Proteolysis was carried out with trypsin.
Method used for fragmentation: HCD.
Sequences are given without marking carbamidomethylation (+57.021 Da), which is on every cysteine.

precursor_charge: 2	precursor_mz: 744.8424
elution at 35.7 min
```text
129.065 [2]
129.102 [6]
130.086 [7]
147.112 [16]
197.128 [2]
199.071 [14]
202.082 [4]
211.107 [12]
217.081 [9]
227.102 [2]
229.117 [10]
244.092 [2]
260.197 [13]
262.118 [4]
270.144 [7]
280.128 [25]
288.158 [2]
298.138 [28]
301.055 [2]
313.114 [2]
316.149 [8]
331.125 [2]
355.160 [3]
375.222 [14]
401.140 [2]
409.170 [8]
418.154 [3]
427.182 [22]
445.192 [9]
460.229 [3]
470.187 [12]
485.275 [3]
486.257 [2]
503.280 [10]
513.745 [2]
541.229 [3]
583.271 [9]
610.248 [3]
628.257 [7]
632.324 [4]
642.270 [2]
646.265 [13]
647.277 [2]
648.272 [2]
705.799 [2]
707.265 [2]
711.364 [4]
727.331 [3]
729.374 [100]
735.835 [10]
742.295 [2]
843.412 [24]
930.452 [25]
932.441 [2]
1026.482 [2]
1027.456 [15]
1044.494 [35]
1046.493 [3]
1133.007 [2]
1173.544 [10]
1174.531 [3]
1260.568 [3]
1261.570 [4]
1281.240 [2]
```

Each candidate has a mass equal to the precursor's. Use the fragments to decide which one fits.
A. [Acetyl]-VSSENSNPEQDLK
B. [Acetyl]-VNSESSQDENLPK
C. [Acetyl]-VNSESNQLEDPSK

A, namely [Acetyl]-VSSENSNPEQDLK. Looking at matched b and y ions, we get 15 for A, 4 for B and 2 for C.

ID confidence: 0.99
Ions assigned: 129.102 y1-H2O, 130.086 y1-NH3, 147.112 y1, 199.071 int SE-H2O, 202.082 int NS, 211.107 b2-H2O, 217.081 int SE, 227.102 int PE, 229.117 b2, 244.092 int EN, 260.197 y2, 288.158 a3, 298.138 b3-H2O, 313.114 int SEN-H2O, 316.149 b3, 331.125 int SEN, 355.160 int PEQ, 375.222 y3, 418.154 int SSEN, 427.182 b4-H2O, 445.192 b4, 470.187 int PEQD, 485.275 y4-H2O, 486.257 y4-NH3, 503.280 y4, 513.745 y9-H2O++, 541.229 b5-H2O, 583.271 int PEQDL, 628.257 b6-H2O, 632.324 y5, 646.265 b6, 711.364 y6-H2O, 729.374 y6, 735.835 precursor-H2O++, 742.295 b7-H2O, 843.412 y7, 930.452 y8, 1026.482 y9-H2O, 1027.456 y9-NH3, 1044.494 y9, 1173.544 y10, 1260.568 y11, 1261.570 y11 isotope